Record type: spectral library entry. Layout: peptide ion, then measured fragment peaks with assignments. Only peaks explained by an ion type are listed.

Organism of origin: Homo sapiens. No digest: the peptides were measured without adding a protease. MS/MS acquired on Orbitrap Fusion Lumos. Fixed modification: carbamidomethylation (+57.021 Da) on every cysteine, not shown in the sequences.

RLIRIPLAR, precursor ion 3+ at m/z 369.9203
<peaks>
1107.7444 = 100 = precursor+
456.2912 = 16 = y4+
951.6445 = 15 = y8+
270.1921 = 11 = b2+
838.5604 = 8 = y7+
175.1183 = 4 = y1+
522.3508 = 4 = b4-NH3+
326.7333 = 4 = b5++
383.2752 = 3 = b3+
569.3759 = 2 = y5+
228.6489 = 2 = y4++
246.1562 = 2 = y2+
431.8004 = 2 = b7++
112.0866 = 2 = R-NH3 immonium
158.0916 = 1 = y1-NH3+
</peaks>
Reliability: firm, 99%

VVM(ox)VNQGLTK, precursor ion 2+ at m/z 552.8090
<peaks>
906.4699 = 100 = y8+
759.4356 = 40 = y7+
842.4717 = 38 = y8-CH4SO+
171.1490 = 29 = a2+
1005.5385 = 29 = y9+
660.3663 = 23 = y6+
199.1438 = 15 = b2+
129.1021 = 13 = y1-H2O+
346.1788 = 12 = b3+
941.5444 = 10 = y9-CH4SO+
248.1602 = 5 = y2+
247.1105 = 5 = int VM(ox)
418.2675 = 5 = y4+
147.1128 = 4 = y1+
546.3227 = 3 = y5+
988.5139 = 3 = y9-NH3+
889.4463 = 3 = y8-NH3+
643.3431 = 3 = y6-NH3+
219.1165 = 2 = int VM(ox)-CO
888.4612 = 2 = y8-H2O+
130.0863 = 2 = y1-NH3+
171.1125 = 1 = int GL
230.1495 = 1 = y2-H2O+
</peaks>
Reliability: firm, 99%